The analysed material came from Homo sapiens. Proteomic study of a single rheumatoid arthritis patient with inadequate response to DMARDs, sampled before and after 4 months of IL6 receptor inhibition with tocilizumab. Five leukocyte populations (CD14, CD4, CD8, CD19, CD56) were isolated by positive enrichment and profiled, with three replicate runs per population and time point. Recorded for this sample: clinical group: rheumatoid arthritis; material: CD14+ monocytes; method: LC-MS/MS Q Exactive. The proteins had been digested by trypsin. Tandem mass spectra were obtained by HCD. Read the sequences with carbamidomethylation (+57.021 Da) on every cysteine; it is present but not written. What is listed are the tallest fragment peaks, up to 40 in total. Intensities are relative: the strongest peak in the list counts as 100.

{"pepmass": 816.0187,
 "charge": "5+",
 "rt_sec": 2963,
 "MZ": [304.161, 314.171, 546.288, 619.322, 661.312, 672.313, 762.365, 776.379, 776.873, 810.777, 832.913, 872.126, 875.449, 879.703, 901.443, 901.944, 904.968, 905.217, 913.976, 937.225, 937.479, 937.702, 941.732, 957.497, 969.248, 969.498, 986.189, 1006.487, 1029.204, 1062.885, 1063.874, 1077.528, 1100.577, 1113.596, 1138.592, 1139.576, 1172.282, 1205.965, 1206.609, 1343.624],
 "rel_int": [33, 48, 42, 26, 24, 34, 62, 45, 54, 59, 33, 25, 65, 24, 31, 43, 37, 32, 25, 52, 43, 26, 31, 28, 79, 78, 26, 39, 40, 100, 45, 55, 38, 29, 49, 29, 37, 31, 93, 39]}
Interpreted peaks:
ion	m/z
y2 +ER	304.161
y4 +LE	546.288
y5 +D	661.312
y6 +T	762.365
y7 +I	875.449
y8 +M	1006.487
y9 +A	1077.528
y11 +HE	1343.624
y11 2+	672.313
y15 2+	913.976
y19 2+	1113.596
y25 3+	986.189
y26 3+ +E	1029.204
y27 3+ +T	1062.885
y28 3+ +L	1100.577
y29 3+ +N	1138.592
y30 3+ +T	1172.282
y31 3+ +T	1205.965
b3 +IAE	314.171
y15-H2O 2+	904.968
y16-NH3 2+	969.498
Leading candidate: IAEFTTNLTEEEEKSKSLAKLKNKHEAMITDLEER
Posterior probability: 0.99
PTMs: none
Monoisotopic mass: 4075.0783 Da
Intensity explained: 54%
Protein: Myosin-9 (MYH9, P35579)
Position in protein: 1001-1035
Organism: Homo sapiens